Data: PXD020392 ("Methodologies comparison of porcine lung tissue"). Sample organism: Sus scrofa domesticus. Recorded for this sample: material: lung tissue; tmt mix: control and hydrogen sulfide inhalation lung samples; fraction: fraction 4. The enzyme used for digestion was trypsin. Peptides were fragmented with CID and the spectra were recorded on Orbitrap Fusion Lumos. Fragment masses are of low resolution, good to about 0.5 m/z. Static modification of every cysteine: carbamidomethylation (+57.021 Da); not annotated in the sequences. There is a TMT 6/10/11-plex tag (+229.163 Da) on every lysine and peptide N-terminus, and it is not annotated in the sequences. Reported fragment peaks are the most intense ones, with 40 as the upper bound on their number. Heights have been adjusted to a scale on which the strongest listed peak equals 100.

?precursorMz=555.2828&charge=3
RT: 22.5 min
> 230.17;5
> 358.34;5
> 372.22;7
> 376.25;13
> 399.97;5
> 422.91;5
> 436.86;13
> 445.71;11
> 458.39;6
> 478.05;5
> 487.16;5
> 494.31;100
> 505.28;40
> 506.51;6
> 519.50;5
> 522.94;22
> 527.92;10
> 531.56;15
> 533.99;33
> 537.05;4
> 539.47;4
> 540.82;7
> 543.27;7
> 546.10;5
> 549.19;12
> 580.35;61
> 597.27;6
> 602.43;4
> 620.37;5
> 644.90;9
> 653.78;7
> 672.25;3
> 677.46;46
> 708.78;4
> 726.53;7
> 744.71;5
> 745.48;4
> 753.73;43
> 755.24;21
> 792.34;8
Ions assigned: 376.25 y1 | 505.28 y2 | 620.37 y3 | 677.46 y4 | 792.34 y5 | 372.22 b4^2 | 436.86 b5^2 | 494.31 b6^2 | 522.94 b7^2 | 580.35 b8^2 | 644.90 b9^2 | 597.27 b3-NH3 | 549.19 precursor-H2O^3
What it could be: {"RPMEEDGDEK": 0.99}
Formula: C63[13C]8H116N16[15N]2O25S
Calculated monoisotopic mass: 1662.8289 Da
Precursor mass error: -1.4 ppm
Bond coverage: 6 of 9
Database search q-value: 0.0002
Protein: Interleukin enhancer binding factor 3, 90kDa (ILF3, A0A0B8RSR5)